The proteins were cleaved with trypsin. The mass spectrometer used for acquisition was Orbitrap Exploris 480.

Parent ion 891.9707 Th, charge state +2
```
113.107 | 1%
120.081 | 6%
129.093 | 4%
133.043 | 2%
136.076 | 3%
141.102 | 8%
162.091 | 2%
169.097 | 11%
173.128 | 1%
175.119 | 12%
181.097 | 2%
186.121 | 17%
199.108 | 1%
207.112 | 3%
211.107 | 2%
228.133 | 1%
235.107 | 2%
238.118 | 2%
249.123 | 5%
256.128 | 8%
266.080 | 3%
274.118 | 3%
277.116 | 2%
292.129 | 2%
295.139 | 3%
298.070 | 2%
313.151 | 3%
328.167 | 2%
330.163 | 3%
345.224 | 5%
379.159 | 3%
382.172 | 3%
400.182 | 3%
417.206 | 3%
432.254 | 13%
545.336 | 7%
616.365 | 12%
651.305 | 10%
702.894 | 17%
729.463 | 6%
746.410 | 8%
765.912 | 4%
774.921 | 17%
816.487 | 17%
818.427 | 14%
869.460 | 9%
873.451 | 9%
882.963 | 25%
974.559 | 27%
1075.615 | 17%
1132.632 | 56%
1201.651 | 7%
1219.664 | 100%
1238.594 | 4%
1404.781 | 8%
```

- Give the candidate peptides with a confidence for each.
  FSGSK[+57.0215]SGTSASLAISGLR
How sure: high, 90%

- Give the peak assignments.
    120.081 Imm-F
  175.119 y1
  207.112 a2
  235.107 b2
  274.118 b3-18
  292.129 b3
  345.224 y3
  379.159 b4
  417.206 int. SGSK[+57.0215]
  432.254 y4
  545.336 y5
  651.305 b6
  702.894 y14^2
  729.463 y7
  746.410 y15^2
  765.912 y16-18^2
  774.921 y16^2
  816.487 y8
  818.427 y17^2
  882.963 precursor-18^2
  974.559 y10
  1075.615 y11
  1132.632 y12
  1201.651 y13-18
  1219.664 y13
  1238.594 b13
  1404.781 y14